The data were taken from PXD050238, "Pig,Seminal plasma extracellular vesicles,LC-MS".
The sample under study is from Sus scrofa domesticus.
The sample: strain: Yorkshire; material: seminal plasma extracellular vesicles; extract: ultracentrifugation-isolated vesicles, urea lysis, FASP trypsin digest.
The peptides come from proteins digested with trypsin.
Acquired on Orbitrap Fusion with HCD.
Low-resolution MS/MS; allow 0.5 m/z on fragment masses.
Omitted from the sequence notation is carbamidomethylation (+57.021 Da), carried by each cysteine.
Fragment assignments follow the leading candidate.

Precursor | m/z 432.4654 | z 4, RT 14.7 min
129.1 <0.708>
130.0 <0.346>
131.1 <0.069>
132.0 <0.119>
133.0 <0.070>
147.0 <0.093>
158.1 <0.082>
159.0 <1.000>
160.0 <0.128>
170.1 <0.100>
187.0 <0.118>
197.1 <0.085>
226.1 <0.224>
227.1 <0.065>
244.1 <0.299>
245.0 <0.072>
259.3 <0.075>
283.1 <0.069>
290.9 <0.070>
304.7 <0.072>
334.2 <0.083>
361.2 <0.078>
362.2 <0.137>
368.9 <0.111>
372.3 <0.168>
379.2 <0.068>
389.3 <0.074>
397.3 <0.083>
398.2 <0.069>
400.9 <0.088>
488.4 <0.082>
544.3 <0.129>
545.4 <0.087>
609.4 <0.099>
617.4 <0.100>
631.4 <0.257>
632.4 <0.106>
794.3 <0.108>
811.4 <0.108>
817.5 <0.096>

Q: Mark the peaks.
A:
y1-18	129.1
y1	147.0
W immonium	159.0
y2-18	226.1
y2	244.1
b3-18	361.2
b3-17	362.2
y3	372.3
b3	379.2
b8-18^2 or y12^3	397.3
y5	544.3
y6	631.4
y6 13C	632.4
b8-17	794.3
b8	811.4
y7	817.5

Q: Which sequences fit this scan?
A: {"QIHCSAGGVWSGDKPK": "99%"}